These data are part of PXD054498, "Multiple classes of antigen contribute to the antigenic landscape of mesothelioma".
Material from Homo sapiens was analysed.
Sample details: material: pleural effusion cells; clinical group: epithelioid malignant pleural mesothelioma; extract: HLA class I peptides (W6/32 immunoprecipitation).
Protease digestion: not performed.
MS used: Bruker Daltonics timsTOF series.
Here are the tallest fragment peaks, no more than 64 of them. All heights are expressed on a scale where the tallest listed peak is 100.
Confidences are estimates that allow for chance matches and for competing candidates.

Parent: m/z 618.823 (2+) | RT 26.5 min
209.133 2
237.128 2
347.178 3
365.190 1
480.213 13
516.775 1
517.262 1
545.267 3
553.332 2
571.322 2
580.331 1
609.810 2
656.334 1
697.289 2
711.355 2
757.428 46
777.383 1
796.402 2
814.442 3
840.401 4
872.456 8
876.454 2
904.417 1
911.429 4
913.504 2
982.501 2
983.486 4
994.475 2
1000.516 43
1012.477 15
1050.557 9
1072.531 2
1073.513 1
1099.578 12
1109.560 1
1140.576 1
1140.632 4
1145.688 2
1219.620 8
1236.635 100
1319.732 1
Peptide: HVQDPSLVRW
Match confidence: 99%
Chemical formula: C56H85N17O15
Calculated monoisotopic mass: 1235.6411 Da
Explained intensity: 76%
From protein: Receptor-type tyrosine-protein phosphatase F (PTPRF, P10586)
Species: Homo sapiens
Neutral mass: 1235.631 Da
Order not fixed by the main ion series: P5-L7
Peaks accounted for:
* 209.133 = a2
* 237.128 = b2
* 347.178 = b3-H2O
* 365.190 = b3
* 480.213 = b4
* 516.775 = b9++
* 553.332 = int. PSLVR
* 609.810 = precursor-H2O++
* 757.428 = y6
* 777.383 = b7
* 872.456 = y7
* 876.454 = b8
* 982.501 = y8-H2O
* 983.486 = y8-NH3
* 1000.516 = y8
* 1099.578 = y9
* 1236.635 = precursor